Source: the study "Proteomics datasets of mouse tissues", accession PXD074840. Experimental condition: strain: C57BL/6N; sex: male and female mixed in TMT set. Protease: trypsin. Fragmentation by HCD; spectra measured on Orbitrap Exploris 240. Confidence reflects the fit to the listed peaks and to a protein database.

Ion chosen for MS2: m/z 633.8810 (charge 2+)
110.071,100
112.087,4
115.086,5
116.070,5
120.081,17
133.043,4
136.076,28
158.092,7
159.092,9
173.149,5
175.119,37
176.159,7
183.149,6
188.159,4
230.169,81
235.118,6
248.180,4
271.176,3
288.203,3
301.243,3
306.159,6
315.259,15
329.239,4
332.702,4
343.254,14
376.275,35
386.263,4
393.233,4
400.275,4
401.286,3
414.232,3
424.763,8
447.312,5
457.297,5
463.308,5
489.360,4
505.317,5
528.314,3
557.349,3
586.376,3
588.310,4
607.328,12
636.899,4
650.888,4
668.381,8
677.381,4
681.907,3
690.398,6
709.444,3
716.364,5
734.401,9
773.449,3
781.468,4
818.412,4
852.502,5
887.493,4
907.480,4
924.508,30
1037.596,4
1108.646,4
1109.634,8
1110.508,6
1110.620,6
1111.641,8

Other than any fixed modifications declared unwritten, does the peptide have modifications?
Modified: yes (a TMT 6/10/11-plex tag on the N-terminus).

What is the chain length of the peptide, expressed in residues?
Residue count: 9.

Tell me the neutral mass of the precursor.
The calculation (m/z − 1.00728) × 2 returns 1265.747 Da.

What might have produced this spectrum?
[+229.1629]-LPHSLAMIR, almost certain

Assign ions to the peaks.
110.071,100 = Imm-H
112.087,4 = Imm-R-NH3
115.086,5 = unknown
116.070,5 = unknown
120.081,17 = unknown
133.043,4 = unknown
136.076,28 = unknown
158.092,7 = y1-NH3
159.092,9 = unknown
173.149,5 = unknown
175.119,37 = y1
176.159,7 = unknown
183.149,6 = unknown
188.159,4 = unknown
230.169,81 = intact tag
235.118,6 = unknown
248.180,4 = unknown
271.176,3 = y2-NH3
288.203,3 = y2
301.243,3 = unknown
306.159,6 = unknown
315.259,15 = a1
329.239,4 = unknown
332.702,4 = b4²⁺
343.254,14 = b1
376.275,35 = unknown
386.263,4 = unknown
393.233,4 = unknown
400.275,4 = unknown
401.286,3 = unknown
414.232,3 = y7²⁺
424.763,8 = b6²⁺
447.312,5 = unknown
457.297,5 = unknown
463.308,5 = unknown
489.360,4 = unknown
505.317,5 = unknown
528.314,3 = unknown
557.349,3 = unknown
586.376,3 = unknown
588.310,4 = unknown
607.328,12 = unknown
636.899,4 = unknown
650.888,4 = unknown
668.381,8 = unknown
677.381,4 = unknown
681.907,3 = unknown
690.398,6 = y6
709.444,3 = unknown
716.364,5 = unknown
734.401,9 = unknown
773.449,3 = unknown
781.468,4 = unknown
818.412,4 = unknown
852.502,5 = unknown
887.493,4 = unknown
907.480,4 = y8-NH3
924.508,30 = y8
1037.596,4 = unknown
1108.646,4 = unknown
1109.634,8 = unknown
1110.508,6 = unknown
1110.620,6 = unknown
1111.641,8 = unknown